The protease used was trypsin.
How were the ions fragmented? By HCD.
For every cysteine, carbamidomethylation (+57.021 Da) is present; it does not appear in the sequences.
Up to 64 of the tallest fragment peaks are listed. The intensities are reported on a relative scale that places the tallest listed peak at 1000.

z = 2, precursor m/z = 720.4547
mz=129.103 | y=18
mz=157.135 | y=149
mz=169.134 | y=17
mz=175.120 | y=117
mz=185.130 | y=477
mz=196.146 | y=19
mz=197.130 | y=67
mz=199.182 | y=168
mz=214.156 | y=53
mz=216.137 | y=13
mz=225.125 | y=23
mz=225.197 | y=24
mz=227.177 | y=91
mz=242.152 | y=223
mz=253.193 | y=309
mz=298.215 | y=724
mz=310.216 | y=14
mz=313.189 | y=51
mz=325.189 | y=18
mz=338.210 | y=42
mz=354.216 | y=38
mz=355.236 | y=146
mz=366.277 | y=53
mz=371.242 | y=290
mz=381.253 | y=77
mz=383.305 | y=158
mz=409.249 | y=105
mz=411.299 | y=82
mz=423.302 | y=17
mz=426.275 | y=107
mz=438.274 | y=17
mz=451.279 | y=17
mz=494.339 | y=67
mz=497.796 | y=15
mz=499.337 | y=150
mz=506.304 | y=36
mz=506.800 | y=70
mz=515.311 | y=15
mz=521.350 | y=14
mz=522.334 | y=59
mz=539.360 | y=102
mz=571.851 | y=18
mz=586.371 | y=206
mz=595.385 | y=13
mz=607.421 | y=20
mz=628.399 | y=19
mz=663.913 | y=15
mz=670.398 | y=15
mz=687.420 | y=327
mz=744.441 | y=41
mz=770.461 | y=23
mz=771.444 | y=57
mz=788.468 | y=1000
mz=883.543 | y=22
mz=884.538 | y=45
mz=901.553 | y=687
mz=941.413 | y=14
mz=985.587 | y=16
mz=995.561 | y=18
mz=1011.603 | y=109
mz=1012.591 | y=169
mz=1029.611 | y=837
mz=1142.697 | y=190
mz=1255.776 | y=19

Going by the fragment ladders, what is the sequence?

The precursor appears at m/z 720.4547 with charge 2+; its neutral mass is 1438.895 Da.

y series (read from the C-terminus; start 19.018, water plus a proton):
y1 175.120: +156.102 = R
y3 371.242: +196.122 = possibly P + V
y4 499.337: +128.095 = K
y5 586.371: +87.034 = S
y6 687.420: +101.049 = T
y7 788.468: +101.048 = T
y8 901.553: +113.085 = L/I
y9 1029.611: +128.058 = Q
y10 1142.697: +113.086 = L/I
y11 1255.776: +113.079 = L/I
Going from the last y ion to the whole peptide (MH+): 184.13 = possibly A + L/I

b series, reading in from the N-terminus, initial value a proton (1.007):
b2 185.130: +184.123 = possibly A + L/I
b3 298.215: +113.085 = L/I
b4 411.299: +113.084 = L/I
b5 539.360: +128.061 = Q

Sequence with mass gaps: [184.123]LLQLTTSK[196.122]R. L stands for leucine or isoleucine, which have the same mass.

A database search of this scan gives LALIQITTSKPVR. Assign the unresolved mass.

The gap of 184.123 is LA, calculated 184.121.
The gap of 196.122 is PV, calculated 196.121.
Peptide mass: 1438.887 Da (calculated).

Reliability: 0.99
Assignments:
175.120	y_1
371.242	y_3
499.337	y_4
586.371	y_5
687.420	y_6
788.468	y_7
901.553	y_8
451.279	y_8(2+)
1029.611	y_9
515.311	y_9(2+)
1142.697	y_10
571.851	y_10(2+)
1255.776	y_11
628.399	y_11(2+)
663.913	y_12(2+)
185.130	b_2
298.215	b_3
411.299	b_4
539.360	b_5
354.216	y_3-17
670.398	y_6-17
770.461	y_7-18
771.444	y_7-17
883.543	y_8-18
1011.603	y_9-18
1012.591	y_9-17
506.304	y_9-18(2+)
506.800	y_9-17(2+)
521.350	b_5-18
522.334	b_5-17
157.135	a_2
383.305	a_4
169.134	internal-PV-28
197.130	internal-PV
199.182	internal-LI-28
214.156	internal-IQ-28
216.137	internal-SK
227.177	internal-LI
242.152	internal-IQ
313.189	internal-SKP
355.236	internal-LIQ
426.275	internal-ALIQ